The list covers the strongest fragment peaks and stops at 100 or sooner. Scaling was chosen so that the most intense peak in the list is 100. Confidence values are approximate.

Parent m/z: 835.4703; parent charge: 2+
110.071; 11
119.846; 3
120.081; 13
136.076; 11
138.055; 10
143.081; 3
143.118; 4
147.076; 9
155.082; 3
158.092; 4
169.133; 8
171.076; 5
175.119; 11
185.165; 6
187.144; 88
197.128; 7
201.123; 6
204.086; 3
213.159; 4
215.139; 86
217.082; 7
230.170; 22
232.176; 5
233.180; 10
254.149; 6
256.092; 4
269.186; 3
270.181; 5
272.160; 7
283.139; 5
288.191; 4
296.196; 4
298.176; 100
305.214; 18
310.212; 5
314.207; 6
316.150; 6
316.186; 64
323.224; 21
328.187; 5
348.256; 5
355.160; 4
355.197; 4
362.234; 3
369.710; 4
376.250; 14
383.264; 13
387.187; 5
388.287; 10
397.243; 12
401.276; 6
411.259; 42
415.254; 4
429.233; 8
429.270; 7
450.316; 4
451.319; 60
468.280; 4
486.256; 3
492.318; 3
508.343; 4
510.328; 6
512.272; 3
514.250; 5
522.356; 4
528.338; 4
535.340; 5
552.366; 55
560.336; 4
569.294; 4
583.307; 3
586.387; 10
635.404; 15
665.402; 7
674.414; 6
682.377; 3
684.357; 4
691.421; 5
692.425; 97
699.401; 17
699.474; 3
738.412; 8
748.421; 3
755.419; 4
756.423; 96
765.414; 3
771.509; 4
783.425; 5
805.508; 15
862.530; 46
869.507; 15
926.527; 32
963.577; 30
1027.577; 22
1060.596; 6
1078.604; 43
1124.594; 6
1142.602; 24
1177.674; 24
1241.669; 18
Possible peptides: {"TLTIVDTGIGM(+15.99)TK(+304.21)": "70%", "TLTLVDTGIGM(+15.99)TK(+304.21)": "30%"}
The sequence fits with Ile and with Leu.
Precursor neutral mass: 1668.926 Da
Fragment annotation (best match):
185.17 internal IV-CO
187.14 a2
197.13 b2-H2O
213.16 internal IV
215.14 b2
217.08 internal DT
254.15 internal TGI-H2O
272.16 internal TGI
288.19 a3
296.20 internal TIV-H2O
298.18 b3-H2O
305.21 cleaved tag
314.21 internal TIV
316.15 internal VDT
316.19 b3
328.19 internal IVD
387.19 internal DTGI
401.28 a4
411.26 b4-H2O
429.23 internal TIVD
429.27 b4
451.32 y1
510.33 b5-H2O
528.34 b5
535.34 y2-NH3
552.37 y2
635.40 y3-CH4SO
682.38 y3-NH3
692.43 y4-CH4SO
699.40 y3
738.41 y4-H2O
756.42 y4
783.43 b8-H2O
805.51 y5-CH4SO
862.53 y6-CH4SO
869.51 y5
926.53 y6
963.58 y7-CH4SO
1027.58 y7
1078.60 y8-CH4SO
1124.59 y8-H2O
1142.60 y8
1177.67 y9-CH4SO
1241.67 y9

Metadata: Sample species: Homo sapiens. The proteins had been digested by trypsin. Acquired on Orbitrap Exploris 480 with HCD.